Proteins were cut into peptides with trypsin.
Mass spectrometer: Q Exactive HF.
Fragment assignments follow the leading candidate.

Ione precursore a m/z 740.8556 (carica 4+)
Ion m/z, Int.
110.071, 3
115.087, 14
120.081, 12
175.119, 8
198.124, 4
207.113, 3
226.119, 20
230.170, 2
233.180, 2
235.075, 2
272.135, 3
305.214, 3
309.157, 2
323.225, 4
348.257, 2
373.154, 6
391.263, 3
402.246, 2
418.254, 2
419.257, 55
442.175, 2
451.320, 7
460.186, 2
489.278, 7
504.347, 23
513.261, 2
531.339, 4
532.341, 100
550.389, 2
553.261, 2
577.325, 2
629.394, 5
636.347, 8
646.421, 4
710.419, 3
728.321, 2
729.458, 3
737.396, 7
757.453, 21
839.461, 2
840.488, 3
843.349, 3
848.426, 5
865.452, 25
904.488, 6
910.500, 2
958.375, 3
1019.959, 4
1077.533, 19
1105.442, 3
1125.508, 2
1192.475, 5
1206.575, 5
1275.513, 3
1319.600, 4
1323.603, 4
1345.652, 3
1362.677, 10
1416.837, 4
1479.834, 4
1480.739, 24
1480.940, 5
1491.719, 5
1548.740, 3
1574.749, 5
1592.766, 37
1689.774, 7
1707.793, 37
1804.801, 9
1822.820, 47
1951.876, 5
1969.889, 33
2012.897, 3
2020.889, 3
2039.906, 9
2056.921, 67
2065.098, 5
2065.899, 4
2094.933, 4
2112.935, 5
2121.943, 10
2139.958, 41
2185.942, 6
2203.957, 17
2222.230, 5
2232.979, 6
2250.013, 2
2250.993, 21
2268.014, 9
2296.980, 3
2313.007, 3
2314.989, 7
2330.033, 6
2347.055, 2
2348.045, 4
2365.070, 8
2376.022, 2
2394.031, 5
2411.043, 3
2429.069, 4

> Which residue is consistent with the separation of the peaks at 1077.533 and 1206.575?
They sit 129.042 apart, and that matches glutamate (E) (residue mass 129.043).

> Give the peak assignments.
y1 at 175.12, y3 at 402.25, y4 at 489.28, y5 at 636.35, y6 at 737.40, y7 at 865.45, y9 at 1077.53, y10 at 1206.58, y11 at 1362.68, y12 at 1491.72, y13 at 1592.77, y14 at 1707.79, y15 at 1822.82, y16 at 1969.89, y17 at 2056.92, y18 at 2203.96, y20 at 2429.07, b1 at 419.26, b2 at 532.34, b3 at 629.39, b4 at 757.45, b5 at 904.49, y2-NH3 at 272.14, y7-NH3 at 848.43, y11-NH3 at 1345.65, y13-H2O at 1574.75, y14-H2O at 1689.77, y15-H2O at 1804.80, y16-H2O at 1951.88, y17-NH3 at 2039.91, y17-H2O++ at 1019.96, y18-CH4SO at 2139.96, y18-H2O at 2185.94, y19-CH4SO at 2268.01, y19-NH3 at 2314.99, y20-CH4SO at 2365.07, y20-H2O at 2411.04, b5-CH4SO at 840.49, a1 at 391.26, a2 at 504.35, a4 at 729.46, int(PQ-CO) at 198.12, int(PQ) at 226.12, int(M(ox)S) at 235.08, int(PQM(ox)) at 373.15, int(PQM(ox)S) at 460.19, imm. F at 120.08, tag ion at 305.21

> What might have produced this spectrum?
(tmtpro)-NIPQM(ox)SFDDTEREPDQTFSLNR (99%)

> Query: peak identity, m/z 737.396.
Peak m/z 737.396 -> y6: the last 6 residues (TFSLNR), charge 1+.